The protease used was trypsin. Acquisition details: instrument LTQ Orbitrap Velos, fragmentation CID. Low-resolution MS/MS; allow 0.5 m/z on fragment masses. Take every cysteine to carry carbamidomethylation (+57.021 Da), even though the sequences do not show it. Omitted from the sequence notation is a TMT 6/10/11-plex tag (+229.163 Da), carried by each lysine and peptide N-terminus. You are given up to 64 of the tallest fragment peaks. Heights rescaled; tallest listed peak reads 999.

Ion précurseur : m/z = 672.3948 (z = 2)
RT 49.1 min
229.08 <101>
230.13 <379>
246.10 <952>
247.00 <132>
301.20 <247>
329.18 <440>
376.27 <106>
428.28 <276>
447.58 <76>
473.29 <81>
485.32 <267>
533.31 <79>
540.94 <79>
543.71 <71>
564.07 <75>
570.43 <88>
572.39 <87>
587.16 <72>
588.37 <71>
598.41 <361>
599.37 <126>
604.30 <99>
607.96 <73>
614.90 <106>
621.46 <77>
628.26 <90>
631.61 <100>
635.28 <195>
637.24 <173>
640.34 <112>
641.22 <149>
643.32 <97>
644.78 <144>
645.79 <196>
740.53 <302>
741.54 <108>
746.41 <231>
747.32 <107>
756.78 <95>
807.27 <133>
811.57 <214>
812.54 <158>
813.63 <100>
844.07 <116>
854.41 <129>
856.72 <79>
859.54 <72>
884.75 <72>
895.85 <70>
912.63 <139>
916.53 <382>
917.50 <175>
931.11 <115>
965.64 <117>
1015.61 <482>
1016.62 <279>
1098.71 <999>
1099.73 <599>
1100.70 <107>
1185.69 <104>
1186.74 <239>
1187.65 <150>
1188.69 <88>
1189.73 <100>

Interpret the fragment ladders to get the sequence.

The uncharged mass of the precursor at m/z 672.3948 (2+) is 1342.775 Da.

y series, C-terminal end first, starting from the mass of water plus a proton (19.018):
y2 246.10: +227.08 = a gap consistent with A + R, or L/I + N, or Q + V
y 533.31: +287.21 = a gap consistent with M + R, or T + W
y 604.30: +70.99 = A
y 746.41: +142.11 = possibly A + A
y 859.54: +113.13 = L/I
y 916.53: +56.99 = G
y 1015.61: +99.08 = V
End of the y ladder to MH+: 328.17 = V with the terminal +229.16

b-ion ladder, read starting at the N-terminus, from a single proton (1.007):
b1 329.18: +328.17 = V with the terminal +229.16
b2 428.28: +99.10 = V
b3 485.32: +57.04 = G
b4 598.41: +113.09 = L/I
b6 740.53: +142.12 = possibly A + A
b7 811.57: +71.04 = A
b8 912.63: +101.06 = T
b 1098.71: +186.08 = a gap consistent with W, or A + D, or E + G, or S + V
From the last b ion to the whole peptide (MH+ - H2O): 227.06 = a gap consistent with A + R, or L/I + N, or Q + V

These singly charged ions give only part of the sequence: VVGL[142.12]AT[186.08][227.08]. L = Leu or Ile.

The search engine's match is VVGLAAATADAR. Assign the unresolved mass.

142.12: AA, 142.074 by calculation
186.08: AD, 186.064 by calculation
227.08: AR, 227.138 by calculation
The peptide's calculated mass is 1342.777 Da.

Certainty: near certain
Peaks accounted for: y2 = 246.10 | a1 = 301.20 | b1 = 329.18 | b2 = 428.28 | b3 = 485.32 | y5 = 533.31 | a4 = 570.43 | y6-NH3 = 587.16 | b4 = 598.41 | b4 13C = 599.37 | y6 = 604.30 | b6 = 740.53 | b6 13C = 741.54 | y8 = 746.41 | y8 13C = 747.32 | b7 = 811.57 | y9 = 859.54 | a8 = 884.75 | b8 = 912.63 | y10 = 916.53 | y10 13C = 917.50 | b9-H2O = 965.64 | y11 = 1015.61 | y11 13C = 1016.62 | b10 = 1098.71 | b10 13C = 1099.73